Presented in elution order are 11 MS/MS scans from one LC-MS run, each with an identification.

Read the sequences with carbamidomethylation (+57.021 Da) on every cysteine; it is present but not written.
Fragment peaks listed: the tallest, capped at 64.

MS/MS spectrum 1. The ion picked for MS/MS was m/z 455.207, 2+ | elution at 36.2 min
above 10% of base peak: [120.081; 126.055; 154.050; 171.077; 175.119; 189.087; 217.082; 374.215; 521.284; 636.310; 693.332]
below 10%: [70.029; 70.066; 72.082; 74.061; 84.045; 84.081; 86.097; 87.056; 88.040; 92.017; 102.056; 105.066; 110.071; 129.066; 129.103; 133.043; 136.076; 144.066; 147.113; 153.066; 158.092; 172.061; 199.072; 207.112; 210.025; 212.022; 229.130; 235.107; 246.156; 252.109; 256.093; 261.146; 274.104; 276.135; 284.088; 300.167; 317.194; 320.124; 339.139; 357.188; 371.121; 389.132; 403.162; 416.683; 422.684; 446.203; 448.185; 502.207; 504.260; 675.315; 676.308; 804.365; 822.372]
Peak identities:
175.119: y1
246.156: y2
317.194: y3
374.215: y4
521.284: y5
261.146: y5 2+
636.310: y6
693.332: y7
822.372: y8
217.082: b2
274.104: b3
389.132: b4
158.092: y1-NH3
229.130: y2-NH3
300.167: y3-NH3
357.188: y4-NH3
504.260: y5-NH3
675.315: y7-H2O
676.308: y7-NH3
804.365: y8-H2O
199.072: b2-H2O
256.093: b3-H2O
371.121: b4-H2O
189.087: a2
446.203: p-H2O 2+
129.066: int(GA)
276.135: int(FGA)
320.124: int(GDF)
84.045: immonium E-H2O
88.040: immonium D
102.056: immonium E
120.081: immonium F
Match: SEGDFGAAR
Posterior probability: 99%
Chemical formula: C37H56N12O15; Cleavages seen: 8 of 8

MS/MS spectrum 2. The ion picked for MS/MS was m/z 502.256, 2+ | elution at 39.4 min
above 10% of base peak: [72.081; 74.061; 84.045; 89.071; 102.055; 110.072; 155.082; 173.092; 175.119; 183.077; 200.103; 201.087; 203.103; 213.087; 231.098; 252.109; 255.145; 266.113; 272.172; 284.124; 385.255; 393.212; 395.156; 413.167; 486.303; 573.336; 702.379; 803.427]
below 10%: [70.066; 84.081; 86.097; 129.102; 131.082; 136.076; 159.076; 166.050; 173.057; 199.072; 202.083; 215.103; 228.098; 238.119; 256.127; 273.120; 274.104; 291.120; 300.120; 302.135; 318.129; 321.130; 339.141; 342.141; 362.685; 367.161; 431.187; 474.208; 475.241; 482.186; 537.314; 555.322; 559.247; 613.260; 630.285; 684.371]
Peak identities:
175.119: y1
272.172: y2
385.255: y3
486.303: y4
573.336: y5
702.379: y6
803.427: y7
201.087: b2
302.135: b3
255.145: y2-NH3
555.322: y5-H2O
684.371: y6-H2O
393.212: y7-H2O 2+
183.077: b2-H2O
284.124: b3-H2O
413.167: b4-H2O
102.055: a1
173.092: a2
203.103: int(TE-CO)
213.087: int(TE-H2O)
231.098: int(TE)
300.120: int(TES-H2O)
318.129: int(TES)
70.066: immonium P
74.061: immonium T
84.045: immonium E-H2O
86.097: immonium L/I
Match: EATESTIPR
Posterior probability: 99%
Chemical formula: C41H70N12O17; Cleavages seen: 7 of 8

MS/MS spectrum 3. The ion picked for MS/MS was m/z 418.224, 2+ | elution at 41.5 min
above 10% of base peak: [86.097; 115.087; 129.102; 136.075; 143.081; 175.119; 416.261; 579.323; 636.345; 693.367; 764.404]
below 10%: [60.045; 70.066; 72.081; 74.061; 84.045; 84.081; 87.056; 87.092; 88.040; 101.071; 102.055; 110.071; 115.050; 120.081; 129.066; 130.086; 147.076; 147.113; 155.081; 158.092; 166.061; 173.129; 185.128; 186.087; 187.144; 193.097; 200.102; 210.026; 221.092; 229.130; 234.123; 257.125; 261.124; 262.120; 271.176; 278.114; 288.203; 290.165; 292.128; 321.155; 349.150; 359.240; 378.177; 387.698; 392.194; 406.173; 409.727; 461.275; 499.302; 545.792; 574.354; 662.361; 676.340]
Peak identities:
175.119: y1
288.203: y2
359.240: y3
416.261: y4
579.323: y5
290.165: y5 2+
636.345: y6
693.367: y7
764.404: y8
143.081: b2
200.102: b3
257.125: b4
158.092: y1-NH3
271.176: y2-NH3
676.340: y7-NH3
115.087: a2
229.130: a4
87.056: int(GG-CO)
101.071: int(AG-CO)
115.050: int(GG)
129.066: int(AG)
185.128: int(AI)
186.087: int(AGG)
193.097: int(GY-CO)
221.092: int(GY)
278.114: int(GGY)
292.128: int(YGA)
349.150: int(AGGY)
86.097: immonium L/I
136.075: immonium Y
Match: AAGGYGAIR
Posterior probability: 99%
Chemical formula: C36H58N12O11; Cleavages seen: 8 of 8

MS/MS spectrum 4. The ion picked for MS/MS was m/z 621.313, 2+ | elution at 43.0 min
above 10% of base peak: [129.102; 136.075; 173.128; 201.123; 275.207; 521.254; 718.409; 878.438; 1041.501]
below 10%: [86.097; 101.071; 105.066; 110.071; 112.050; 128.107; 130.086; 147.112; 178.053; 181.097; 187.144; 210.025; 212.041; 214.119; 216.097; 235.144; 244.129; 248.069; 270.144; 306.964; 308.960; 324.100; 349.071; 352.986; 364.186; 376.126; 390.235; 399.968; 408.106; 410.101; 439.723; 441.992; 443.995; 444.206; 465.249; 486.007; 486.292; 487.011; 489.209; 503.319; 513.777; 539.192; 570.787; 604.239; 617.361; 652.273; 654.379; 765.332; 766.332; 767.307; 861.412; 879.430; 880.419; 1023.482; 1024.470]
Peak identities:
147.112: y1
275.207: y2
390.235: y3
503.319: y4
617.361: y5
718.409: y6
878.438: y7
439.723: y7 2+
1041.501: y8
521.254: y8 2+
570.787: y9 2+
201.123: b2
364.186: b3
129.102: y1-H2O
130.086: y1-NH3
486.292: y4-NH3
861.412: y7-NH3
1023.482: y8-H2O
1024.470: y8-NH3
173.128: a2
216.097: int(TN)
244.129: int(DK)
324.100: int(YC)
376.126: int(CTN)
444.206: int(TNID)
489.209: int(CTNI)
539.192: int(YCTN)
86.097: immonium L/I
136.075: immonium Y
Match: TVYCTNIDKK
Posterior probability: 99%
Chemical formula: C53H88N14O18S; Cleavages seen: 9 of 9

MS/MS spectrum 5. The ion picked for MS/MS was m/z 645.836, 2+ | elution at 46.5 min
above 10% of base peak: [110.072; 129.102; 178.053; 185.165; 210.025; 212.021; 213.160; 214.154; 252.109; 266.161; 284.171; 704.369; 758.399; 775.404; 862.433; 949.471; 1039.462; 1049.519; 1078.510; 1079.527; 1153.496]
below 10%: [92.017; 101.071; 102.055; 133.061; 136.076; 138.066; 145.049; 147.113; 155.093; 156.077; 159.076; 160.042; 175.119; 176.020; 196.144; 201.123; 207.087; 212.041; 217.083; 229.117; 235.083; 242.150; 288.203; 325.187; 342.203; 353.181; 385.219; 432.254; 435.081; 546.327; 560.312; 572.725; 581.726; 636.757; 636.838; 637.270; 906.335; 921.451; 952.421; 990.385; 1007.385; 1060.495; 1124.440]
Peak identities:
175.119: y1
288.203: y2
432.254: y4
560.312: y5
704.369: y7
775.404: y8
862.433: y9
949.471: y10
1078.510: y11
213.160: b2
342.203: b3
1060.495: y11-H2O
185.165: a2
636.838: p-H2O 2+
101.071: immonium Q
102.055: immonium E
Match: LVESSAGSQGSLR
Posterior probability: 99%
Chemical formula: C52H91N17O21; Cleavages seen: 9 of 12

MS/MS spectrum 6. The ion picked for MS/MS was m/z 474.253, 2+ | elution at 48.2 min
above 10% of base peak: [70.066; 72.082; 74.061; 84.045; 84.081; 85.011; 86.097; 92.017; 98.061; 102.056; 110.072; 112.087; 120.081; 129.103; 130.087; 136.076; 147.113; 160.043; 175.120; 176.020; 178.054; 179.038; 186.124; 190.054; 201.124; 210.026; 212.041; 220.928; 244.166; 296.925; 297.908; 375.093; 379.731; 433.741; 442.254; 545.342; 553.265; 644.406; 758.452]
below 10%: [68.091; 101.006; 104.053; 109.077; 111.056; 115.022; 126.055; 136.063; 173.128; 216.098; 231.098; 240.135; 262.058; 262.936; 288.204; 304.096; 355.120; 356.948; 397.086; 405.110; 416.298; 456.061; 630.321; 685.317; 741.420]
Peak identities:
175.120: y1
288.204: y2
416.298: y3
545.342: y4
644.406: y5
758.452: y6
379.731: y6 2+
190.054: b1
304.096: b2
741.420: y6-NH3
442.254: p-CH4SO 2+
72.082: immonium V
84.045: immonium E-H2O
84.081: immonium K-NH3
86.097: immonium L/I
102.056: immonium E
104.053: immonium M
112.087: immonium R-NH3
Match: (ac)-M(ox)NVEKLR
Posterior probability: 99%
Chemical formula: C39H70N12O13S; Cleavages seen: 6 of 6

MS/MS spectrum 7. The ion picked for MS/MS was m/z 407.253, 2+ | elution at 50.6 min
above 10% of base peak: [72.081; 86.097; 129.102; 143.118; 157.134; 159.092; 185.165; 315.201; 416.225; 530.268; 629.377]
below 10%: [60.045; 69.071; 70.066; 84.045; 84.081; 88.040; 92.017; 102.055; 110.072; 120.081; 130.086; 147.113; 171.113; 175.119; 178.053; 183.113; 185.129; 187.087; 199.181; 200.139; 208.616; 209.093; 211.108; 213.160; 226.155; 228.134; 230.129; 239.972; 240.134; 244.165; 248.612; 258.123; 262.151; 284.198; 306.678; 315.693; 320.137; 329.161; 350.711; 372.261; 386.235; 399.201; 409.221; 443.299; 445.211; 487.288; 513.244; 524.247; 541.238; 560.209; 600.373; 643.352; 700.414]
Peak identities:
147.113: y1
244.165: y2
372.261: y3
443.299: y4
629.377: y5
700.414: y6
350.711: y6 2+
185.129: b2
129.102: y1-H2O
130.086: y1-NH3
226.155: y2-H2O
306.678: y5-NH3 2+
157.134: a2
200.139: int(AK)
230.129: int(AW-CO)
258.123: int(AW)
329.161: int(AWA)
70.066: immonium P
84.081: immonium K-NH3
86.097: immonium L/I
159.092: immonium W
Match: LAWAKPK
Posterior probability: 99%
Chemical formula: C40H64N10O8; Cleavages seen: 6 of 6
Apparently also in the isolation window: GLINPSGR, charge 2, m/z 407.23; its peaks: b2 171.113, y1 175.119, b3 284.198, y4 416.225, y5 530.268, y6 643.352

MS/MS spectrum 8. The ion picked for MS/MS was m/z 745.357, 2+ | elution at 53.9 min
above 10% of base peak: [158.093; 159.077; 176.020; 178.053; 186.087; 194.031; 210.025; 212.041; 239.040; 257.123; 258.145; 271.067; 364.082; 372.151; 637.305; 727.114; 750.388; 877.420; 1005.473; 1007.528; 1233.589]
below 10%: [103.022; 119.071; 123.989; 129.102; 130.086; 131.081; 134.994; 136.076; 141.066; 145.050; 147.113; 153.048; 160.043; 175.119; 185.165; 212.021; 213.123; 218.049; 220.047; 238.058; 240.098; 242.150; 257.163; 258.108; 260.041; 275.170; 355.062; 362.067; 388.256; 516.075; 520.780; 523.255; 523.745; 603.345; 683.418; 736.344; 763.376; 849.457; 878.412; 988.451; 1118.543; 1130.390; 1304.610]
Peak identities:
147.113: y1
275.170: y2
388.256: y3
603.345: y5
763.376: y6
877.420: y7
1005.473: y8
1233.589: y10
1304.610: y11
186.087: b2
257.123: b3
372.151: b4
129.102: y1-H2O
130.086: y1-NH3
257.163: y2-H2O
258.145: y2-NH3
988.451: y8-NH3
240.098: b3-NH3
158.093: a2
736.344: p-H2O 2+
258.108: int(AAD)
Match: NAADIQNCSQLQK
Posterior probability: 99%
Chemical formula: C59H100N20O23S; Cleavages seen: 10 of 12

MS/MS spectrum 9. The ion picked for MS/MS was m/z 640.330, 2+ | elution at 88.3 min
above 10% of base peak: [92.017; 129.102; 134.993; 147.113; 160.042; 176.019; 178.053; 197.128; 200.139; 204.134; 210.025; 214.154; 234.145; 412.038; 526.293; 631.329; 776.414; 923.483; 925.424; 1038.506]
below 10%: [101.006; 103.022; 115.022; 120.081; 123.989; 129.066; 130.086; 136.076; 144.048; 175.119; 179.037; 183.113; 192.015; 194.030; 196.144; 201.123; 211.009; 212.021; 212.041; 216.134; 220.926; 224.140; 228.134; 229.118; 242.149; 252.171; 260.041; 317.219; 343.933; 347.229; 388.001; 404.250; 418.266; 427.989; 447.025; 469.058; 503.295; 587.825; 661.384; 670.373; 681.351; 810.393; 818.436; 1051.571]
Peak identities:
147.113: y1
204.134: y2
317.219: y3
404.250: y4
681.351: y6
810.393: y7
925.424: y8
1038.506: y9
242.149: b2
129.102: y1-H2O
130.086: y1-NH3
224.140: b2-H2O
214.154: a2
631.329: p-H2O 2+
136.076: immonium Y
Match: QILDENYSLGK
Posterior probability: 99%
Chemical formula: C56H90N14O20; Cleavages seen: 8 of 10; Protein: Protein EXORDIUM-like 2 (LOC104213159, A0A1U7V7E4)

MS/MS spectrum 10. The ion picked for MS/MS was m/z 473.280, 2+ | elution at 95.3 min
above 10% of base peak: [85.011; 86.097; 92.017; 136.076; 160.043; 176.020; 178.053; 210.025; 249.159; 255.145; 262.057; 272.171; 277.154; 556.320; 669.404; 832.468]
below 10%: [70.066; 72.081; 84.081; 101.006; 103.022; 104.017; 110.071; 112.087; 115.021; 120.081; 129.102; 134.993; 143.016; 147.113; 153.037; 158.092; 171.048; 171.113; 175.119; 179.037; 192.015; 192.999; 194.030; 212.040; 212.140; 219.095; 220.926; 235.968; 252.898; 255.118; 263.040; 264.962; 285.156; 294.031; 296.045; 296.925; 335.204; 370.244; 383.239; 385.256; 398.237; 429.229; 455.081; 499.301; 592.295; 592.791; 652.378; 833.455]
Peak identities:
175.119: y1
272.171: y2
385.256: y3
499.301: y4
556.320: y5
669.404: y6
335.204: y6 2+
832.468: y7
277.154: b2
158.092: y1-NH3
255.145: y2-NH3
652.378: y6-NH3
249.159: a2
171.113: int(IG)
285.156: int(IGN)
398.237: int(IGNI)
70.066: immonium P
86.097: immonium L/I
112.087: immonium R-NH3
136.076: immonium Y
Match: LYIGNIPR
Posterior probability: 99%
Chemical formula: C44H72N12O11; Cleavages seen: 7 of 7

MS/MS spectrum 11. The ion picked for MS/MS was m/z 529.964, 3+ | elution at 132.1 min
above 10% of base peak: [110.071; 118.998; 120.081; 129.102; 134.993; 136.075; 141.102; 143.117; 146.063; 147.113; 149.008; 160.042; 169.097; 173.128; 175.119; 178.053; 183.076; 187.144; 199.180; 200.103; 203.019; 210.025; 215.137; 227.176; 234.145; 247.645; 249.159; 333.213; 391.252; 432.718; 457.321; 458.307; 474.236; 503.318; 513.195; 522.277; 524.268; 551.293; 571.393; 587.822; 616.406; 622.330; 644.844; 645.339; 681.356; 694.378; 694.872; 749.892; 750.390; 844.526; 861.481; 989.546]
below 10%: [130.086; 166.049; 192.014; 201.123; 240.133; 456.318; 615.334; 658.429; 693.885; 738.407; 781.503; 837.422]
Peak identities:
147.113: y1
234.145: y2
333.213: y3
503.318: y5
616.406: y6
861.481: y8
989.546: y9
681.356: y12 2+
227.176: b2
129.102: y1-H2O
130.086: y1-NH3
215.137: y4-NH3 2+
615.334: y11-NH3 2+
199.180: a2
Match: LIDEKQNMLGIVSK
Posterior probability: 99%
Chemical formula: C69H122N18O22S; Cleavages seen: 8 of 13

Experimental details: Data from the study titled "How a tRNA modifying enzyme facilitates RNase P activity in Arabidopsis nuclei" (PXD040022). The sample material stems from Nicotiana benthamiana. Sample details: material: leaves; extract: immunoprecipitation. Proteins were subjected to digestion with trypsin. Acquisition was done on Q Exactive.